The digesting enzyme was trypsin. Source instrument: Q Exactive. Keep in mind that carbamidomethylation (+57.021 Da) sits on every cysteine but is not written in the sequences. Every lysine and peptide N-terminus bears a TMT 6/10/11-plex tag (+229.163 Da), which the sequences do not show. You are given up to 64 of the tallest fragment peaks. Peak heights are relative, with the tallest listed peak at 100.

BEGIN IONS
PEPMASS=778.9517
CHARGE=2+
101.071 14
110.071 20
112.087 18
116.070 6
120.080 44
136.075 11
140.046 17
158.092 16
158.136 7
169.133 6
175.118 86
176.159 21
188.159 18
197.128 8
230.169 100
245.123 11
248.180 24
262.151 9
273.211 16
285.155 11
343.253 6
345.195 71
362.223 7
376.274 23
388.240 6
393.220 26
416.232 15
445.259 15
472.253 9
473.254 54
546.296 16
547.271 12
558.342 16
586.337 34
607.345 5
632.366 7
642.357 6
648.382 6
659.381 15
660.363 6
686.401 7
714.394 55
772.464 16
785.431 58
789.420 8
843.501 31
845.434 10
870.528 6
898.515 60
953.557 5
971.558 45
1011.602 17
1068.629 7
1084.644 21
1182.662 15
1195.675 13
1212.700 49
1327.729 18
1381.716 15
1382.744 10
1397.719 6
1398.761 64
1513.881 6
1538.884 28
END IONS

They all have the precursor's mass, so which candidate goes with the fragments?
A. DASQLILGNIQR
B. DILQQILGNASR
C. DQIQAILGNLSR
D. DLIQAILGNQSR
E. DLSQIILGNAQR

C = DQIQAILGNLSR. Count of matched b and y ions: 4 for A, 4 for B, 18 for C, 4 for D and 3 for E.

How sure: almost certain
Assignments:
175.118 y1
262.151 y2
546.296 y5
659.381 y6
772.464 y7
843.501 y8
971.558 y9
1084.644 y10
1212.700 y11
345.195 b1
473.254 b2
586.337 b3
714.394 b4
785.431 b5
898.515 b6
1011.602 b7
1068.629 b8
1182.662 b9
158.092 y1-NH3
245.123 y2-NH3
472.253 y4-NH3
642.357 y6-NH3
953.557 y9-H2O
1195.675 y11-NH3
445.259 a2
558.342 a3
686.401 a4
285.155 int. LGN
101.071 imm(Q)
112.087 imm(R-NH3)
230.169 intact tag